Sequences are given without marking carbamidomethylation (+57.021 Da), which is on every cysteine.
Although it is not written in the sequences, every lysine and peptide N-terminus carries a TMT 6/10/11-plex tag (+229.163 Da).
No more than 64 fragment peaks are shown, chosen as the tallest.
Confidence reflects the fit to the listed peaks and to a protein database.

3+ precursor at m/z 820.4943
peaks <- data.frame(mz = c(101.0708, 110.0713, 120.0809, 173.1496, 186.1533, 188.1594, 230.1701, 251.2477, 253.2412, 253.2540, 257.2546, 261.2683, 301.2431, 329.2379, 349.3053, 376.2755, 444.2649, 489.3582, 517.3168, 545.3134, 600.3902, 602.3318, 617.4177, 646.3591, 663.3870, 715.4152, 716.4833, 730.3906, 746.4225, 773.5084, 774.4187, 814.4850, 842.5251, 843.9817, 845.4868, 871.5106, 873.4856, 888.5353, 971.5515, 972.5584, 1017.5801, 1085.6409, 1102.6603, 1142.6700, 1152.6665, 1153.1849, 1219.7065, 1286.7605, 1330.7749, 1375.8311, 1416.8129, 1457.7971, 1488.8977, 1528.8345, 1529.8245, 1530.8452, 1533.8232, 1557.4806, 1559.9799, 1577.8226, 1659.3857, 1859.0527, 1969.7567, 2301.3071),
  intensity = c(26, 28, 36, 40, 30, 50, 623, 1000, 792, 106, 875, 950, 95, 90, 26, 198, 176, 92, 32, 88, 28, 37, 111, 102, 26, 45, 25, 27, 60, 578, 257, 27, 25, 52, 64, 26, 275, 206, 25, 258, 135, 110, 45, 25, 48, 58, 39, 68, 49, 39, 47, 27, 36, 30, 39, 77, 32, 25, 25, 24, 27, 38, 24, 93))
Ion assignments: 376.28 -> y1, 489.36 -> y2, 617.42 -> y3, 716.48 -> y4, 773.51 -> y5, 888.54 -> y6, 1017.58 -> y7, 329.24 -> b1, 444.26 -> b2, 545.31 -> b3, 646.36 -> b4, 774.42 -> b5, 873.49 -> b6, 972.56 -> b7, 1085.64 -> b8, 843.98 -> b11²⁺, 600.39 -> y3-NH3, 871.51 -> y6-NH3, 301.24 -> a1, 517.32 -> a3, 746.42 -> a5, 845.49 -> a6, 814.49 -> precursor-H2O³⁺, 602.33 -> int(KEN[Deamidated]), 715.42 -> int(LKEN[Deamidated]), 101.07 -> imm Q, 230.17 -> intact tag
Best candidate: VDTTQVVLKEN[Deamidated]GVQLK (confidence 0.99)
Modifications: deamidation on N11 | Elemental formula: C101[13C]12H194N23[15N]3O33 | Precursor mass error: -0.2 ppm | Matched intensity: 44% | Bond coverage: 15 of 15 | Source protein: Septin 7 (MGAL_10B012631, A0A8B6EAT0) | Taxon: Mytilus galloprovincialis | Neutral mass: 2458.461 Da

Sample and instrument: Sample: Mytilus galloprovincialis. The sample: run type: fraction series; material: gills; mixed conditions: control, solvent control (acetone) and TDCPP 10 µg/L at 7 and 28 days; extract: high pH reversed-phase peptide fraction; fraction: fraction 5. Cleavage enzyme: trypsin. The mass spectrometer used for acquisition was LTQ Orbitrap Elite.